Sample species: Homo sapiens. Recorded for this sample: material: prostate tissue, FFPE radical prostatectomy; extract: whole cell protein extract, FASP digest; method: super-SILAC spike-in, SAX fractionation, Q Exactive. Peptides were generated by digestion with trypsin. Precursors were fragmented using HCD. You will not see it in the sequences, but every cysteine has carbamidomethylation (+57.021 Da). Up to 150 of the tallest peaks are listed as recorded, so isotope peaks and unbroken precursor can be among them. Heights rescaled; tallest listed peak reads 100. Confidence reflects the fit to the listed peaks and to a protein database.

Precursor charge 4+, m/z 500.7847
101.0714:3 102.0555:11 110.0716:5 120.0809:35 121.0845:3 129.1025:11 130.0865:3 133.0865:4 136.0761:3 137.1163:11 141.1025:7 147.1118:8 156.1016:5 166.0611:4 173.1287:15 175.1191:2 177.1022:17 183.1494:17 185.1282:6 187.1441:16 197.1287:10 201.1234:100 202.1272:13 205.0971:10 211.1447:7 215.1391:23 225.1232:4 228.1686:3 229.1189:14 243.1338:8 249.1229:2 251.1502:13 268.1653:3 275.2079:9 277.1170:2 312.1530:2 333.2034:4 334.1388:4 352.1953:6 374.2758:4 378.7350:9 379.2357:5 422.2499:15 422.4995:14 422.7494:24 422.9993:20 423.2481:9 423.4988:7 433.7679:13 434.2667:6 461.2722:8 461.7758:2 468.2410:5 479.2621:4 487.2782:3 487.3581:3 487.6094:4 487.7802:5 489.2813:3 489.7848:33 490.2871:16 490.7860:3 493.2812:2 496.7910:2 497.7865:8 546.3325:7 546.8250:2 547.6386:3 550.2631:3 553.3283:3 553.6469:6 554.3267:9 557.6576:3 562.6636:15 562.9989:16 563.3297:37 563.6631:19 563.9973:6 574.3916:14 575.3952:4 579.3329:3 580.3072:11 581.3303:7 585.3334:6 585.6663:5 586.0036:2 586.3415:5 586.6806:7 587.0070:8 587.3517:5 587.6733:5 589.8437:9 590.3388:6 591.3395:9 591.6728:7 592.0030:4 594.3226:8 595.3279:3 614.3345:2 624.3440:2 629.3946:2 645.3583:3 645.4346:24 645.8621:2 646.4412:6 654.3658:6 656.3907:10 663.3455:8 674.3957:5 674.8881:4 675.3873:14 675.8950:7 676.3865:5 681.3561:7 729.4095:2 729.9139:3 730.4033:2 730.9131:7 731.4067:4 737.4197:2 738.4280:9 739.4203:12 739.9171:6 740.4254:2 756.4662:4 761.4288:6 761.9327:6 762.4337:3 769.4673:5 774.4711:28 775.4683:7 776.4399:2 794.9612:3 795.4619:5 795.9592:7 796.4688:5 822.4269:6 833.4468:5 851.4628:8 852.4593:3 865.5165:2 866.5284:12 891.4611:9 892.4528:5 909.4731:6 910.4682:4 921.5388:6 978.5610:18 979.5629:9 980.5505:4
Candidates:
1. DIIHTIESLGFEASLVKK (secure)
PTMs: none
Chemical formula: C91H150N22O28
Calculated mass: 1999.0990 Da
Precursor error: +5.3 ppm
Protein match: Copper-transporting ATPase 1 (ATP7A, Q04656)
Residues: 617-634
Residues the ladder does not order: D1-I2
Explained peaks:
  102.06 imm. E
  110.07 imm. H
  120.08 imm. F
  121.08 imm. F 13C
  129.10 y1-H2O
  130.09 y1-NH3
  147.11 y1
  177.10 internal GF-CO
  187.14 internal TI-CO
  197.13 internal TI-H2O
  201.12 a2
  202.13 a2 13C
  205.10 internal GF
  215.14 internal TI
  225.12 internal IE-H2O
  228.17 internal VK
  229.12 b2
  243.13 internal IE
  249.12 internal FE-CO
  251.15 internal IH
  275.21 y2
  277.12 internal FE
  334.14 internal GFE
  352.20 internal IHT
  374.28 y3
  378.74 y7-H2O 2+
  379.24 y7-H2O 2+ 13C
  461.27 y8 2+
  461.78 y8 2+ 13C
  479.26 b4
  487.36 y4
  489.78 y9 2+
  490.29 y9 2+ 13C
  490.79 y9 2+ 13C2
  546.33 y10 2+
  553.65 y15 3+
  574.39 y5
  575.40 y5 13C
  580.31 b5
  581.33 y11-NH3 2+
  589.84 y11 2+
  591.34 y16 3+
  591.67 y16 3+ 13C
  592.00 y16 3+ 13C2
  645.36 y12-H2O 2+
  645.43 y6
  645.86 y12-H2O 2+ 13C
  646.44 y6 13C
  654.37 y12 2+
  675.39 b6-H2O
  676.39 b6-H2O 13C
  756.47 y7-H2O
  761.43 y14 2+
  761.93 y14 2+ 13C
  762.43 y14 2+ 13C2
  774.47 y7
  775.47 y7 13C
  822.43 b7
  891.46 b8-H2O
  909.47 b8
  921.54 y8
  978.56 y9
  979.56 y9 13C